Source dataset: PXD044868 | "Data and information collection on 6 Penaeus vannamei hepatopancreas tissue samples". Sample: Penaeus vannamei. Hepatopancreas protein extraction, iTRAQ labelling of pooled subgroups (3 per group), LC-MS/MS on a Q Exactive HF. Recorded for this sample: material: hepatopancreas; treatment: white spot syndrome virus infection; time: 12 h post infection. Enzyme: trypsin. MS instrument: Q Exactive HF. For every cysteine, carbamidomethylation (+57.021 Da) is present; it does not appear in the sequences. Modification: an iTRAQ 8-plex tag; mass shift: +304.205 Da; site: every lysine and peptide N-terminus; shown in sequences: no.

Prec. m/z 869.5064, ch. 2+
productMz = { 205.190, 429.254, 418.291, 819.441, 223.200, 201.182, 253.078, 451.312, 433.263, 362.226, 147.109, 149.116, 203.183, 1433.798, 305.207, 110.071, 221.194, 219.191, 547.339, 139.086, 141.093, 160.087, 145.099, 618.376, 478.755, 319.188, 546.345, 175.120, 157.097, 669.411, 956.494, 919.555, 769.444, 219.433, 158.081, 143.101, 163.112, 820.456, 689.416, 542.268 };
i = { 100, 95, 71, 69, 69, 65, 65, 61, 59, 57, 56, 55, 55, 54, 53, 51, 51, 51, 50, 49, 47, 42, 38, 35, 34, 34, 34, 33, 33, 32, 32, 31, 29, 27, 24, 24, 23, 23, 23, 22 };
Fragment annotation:
* 451.31 = y1 +K
* 669.41 = y3 +FA
* 919.56 = y5 +HL
* 362.23 = b1 +G
* 433.26 = b2 +A
* 546.35 = b3 +I
* 819.44 = b6 +SAD
* 956.49 = b7 +H
* 478.76 = b7++
* 110.07 = imm(H)
* 305.21 = tag ion
Candidates:
* GAISADHLFAK - near certain
Modifications: only the fixed ones
Formula: C65[13C]14H128N20[15N]2O21
Theoretical neutral mass: 1737.0035 Da
Intensity explained: 28%
Bond coverage: 7 of 10
Species: Penaeus vannamei
Neutral mass: 1736.998 Da
Residues the ladder does not order: S4-D6, F9-A10